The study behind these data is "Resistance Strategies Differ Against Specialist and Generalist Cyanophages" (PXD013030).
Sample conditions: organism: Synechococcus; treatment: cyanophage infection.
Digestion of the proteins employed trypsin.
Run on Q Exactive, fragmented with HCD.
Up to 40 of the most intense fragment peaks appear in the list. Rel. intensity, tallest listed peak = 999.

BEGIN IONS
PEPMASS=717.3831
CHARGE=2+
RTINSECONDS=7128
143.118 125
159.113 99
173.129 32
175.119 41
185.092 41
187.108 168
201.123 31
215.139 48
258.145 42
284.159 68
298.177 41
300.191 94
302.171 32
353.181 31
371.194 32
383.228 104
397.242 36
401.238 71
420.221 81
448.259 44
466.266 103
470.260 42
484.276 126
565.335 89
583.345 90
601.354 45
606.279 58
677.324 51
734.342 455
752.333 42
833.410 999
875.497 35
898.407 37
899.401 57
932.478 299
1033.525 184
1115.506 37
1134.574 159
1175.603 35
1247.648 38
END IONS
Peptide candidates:
1) SVITTVVGAADSASR: very high
PTMs: none | Formula: C59H104N18O23 | Theoretical neutral mass: 1432.7522 Da | Precursor mass error: -0.4 ppm | Matched intensity: 79% | Bonds covered: 10 of 14 | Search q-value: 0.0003 | Stretches of unproven order: S1-V2, A10-D11, S12-S14
Fragment matches: 159.113 is a2 | 173.129 is int. TV-CO | 175.119 is y1 | 187.108 is b2 | 201.123 is int. TV | 215.139 is int. IT | 284.159 is int. TTV-H2O | 300.191 is b3 | 302.171 is int. TTV | 383.228 is b4-H2O | 401.238 is b4 | 420.221 is y4 | 484.276 is b5-H2O | 583.345 is b6-H2O | 601.354 is b6 | 606.279 is y6 | 677.324 is y7 | 734.342 is y8 | 833.410 is y9 | 932.478 is y10 | 1033.525 is y11 | 1134.574 is y12 | 1247.648 is y13